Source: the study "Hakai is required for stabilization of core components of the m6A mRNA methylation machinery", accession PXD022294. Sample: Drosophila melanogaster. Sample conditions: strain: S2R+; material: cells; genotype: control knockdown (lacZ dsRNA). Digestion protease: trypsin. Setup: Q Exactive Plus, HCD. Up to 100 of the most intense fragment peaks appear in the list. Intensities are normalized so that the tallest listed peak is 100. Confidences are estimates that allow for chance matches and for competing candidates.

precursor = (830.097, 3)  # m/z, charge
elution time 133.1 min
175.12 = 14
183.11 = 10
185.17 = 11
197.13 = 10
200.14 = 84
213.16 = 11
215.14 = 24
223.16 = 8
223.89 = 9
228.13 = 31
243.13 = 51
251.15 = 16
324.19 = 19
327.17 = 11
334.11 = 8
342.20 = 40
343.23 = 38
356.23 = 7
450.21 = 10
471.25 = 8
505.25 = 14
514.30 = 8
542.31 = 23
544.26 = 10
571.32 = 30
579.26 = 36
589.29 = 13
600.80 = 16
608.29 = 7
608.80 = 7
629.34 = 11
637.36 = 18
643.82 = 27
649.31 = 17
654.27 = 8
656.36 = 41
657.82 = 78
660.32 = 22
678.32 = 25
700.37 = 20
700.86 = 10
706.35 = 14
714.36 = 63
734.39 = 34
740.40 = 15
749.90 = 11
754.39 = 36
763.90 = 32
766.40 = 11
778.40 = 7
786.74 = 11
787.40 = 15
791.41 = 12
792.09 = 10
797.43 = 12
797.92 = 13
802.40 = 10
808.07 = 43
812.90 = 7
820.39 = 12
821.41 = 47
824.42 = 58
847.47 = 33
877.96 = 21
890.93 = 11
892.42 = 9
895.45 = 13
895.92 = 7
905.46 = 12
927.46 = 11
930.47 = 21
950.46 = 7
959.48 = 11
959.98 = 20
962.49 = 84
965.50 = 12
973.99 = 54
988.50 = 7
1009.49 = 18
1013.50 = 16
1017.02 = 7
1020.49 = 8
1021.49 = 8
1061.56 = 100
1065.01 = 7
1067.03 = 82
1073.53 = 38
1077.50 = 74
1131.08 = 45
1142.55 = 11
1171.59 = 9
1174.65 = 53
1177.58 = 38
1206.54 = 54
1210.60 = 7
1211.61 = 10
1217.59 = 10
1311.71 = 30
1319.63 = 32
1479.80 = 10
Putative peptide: NIKWSHENPAHLVDIYGGNPVK [0.99]
Calculated mass: 2487.2659 Da
Matched intensity: 63%
Backbone bonds with an ion: 18 of 21
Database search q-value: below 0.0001
From protein: Staphylococcal nuclease domain-containing protein 1 (Tudor-SN, Q9W0S7)
Observed mass: 2487.269 Da
Residues whose order the peaks leave open: P9-A10, G18-N19, P20-V21
Annotated peaks:
| m/z | ion |
|---|---|
| 343.23 | y3+ |
| 514.30 | y5+ |
| 571.32 | y6+ |
| 734.39 | y7+ |
| 847.47 | y8+ |
| 962.49 | y9+ |
| 1061.56 | y10+ |
| 1174.65 | y11+ |
| 1311.71 | y12+ |
| 656.36 | y12++ |
| 1479.80 | y14+ |
| 740.40 | y14++ |
| 797.43 | y15++ |
| 930.47 | y17++ |
| 973.99 | y18++ |
| 1067.03 | y19++ |
| 1131.08 | y20++ |
| 754.39 | y20+++ |
| 792.09 | y21+++ |
| 228.13 | b2+ |
| 356.23 | b3+ |
| 542.31 | b4+ |
| 629.34 | b5+ |
| 766.40 | b6+ |
| 895.45 | b7+ |
| 1009.49 | b8+ |
| 505.25 | b8++ |
| 1177.58 | b10+ |
| 589.29 | b10++ |
| 657.82 | b11++ |
| 714.36 | b12++ |
| 763.90 | b13++ |
| 821.41 | b14++ |
| 877.96 | b15++ |
| 959.48 | b16++ |
| 1073.53 | b19++ |
| 1171.59 | b21++ |
| 649.31 | b11-NH3++ |
| 812.90 | b14-NH3++ |
| 1065.01 | b19-NH3++ |
| 200.14 | a2+ |
| 824.42 | prec-NH3+++ |
| 185.17 | LV-CO internal |
| 197.13 | PV internal |
| 213.16 | LV internal |
| 223.16 | HL-CO internal |
| 251.15 | HL internal |
| 797.92 | y15++ M+1 |
| 959.98 | b16++ M+1 |
Another precursor seems to contribute: ELVLEGDNLVEM[+15.9949]QR, 2+, precursor 830.91. Ions: y1+ 175.12, b2+ 243.13, b3+ 342.20, y3+ 450.21, y4+ 579.26, y5+ 678.32, y6+ 791.41, y7+ 905.46, y9+ 1077.50, y10+ 1206.54, y11+ 1319.63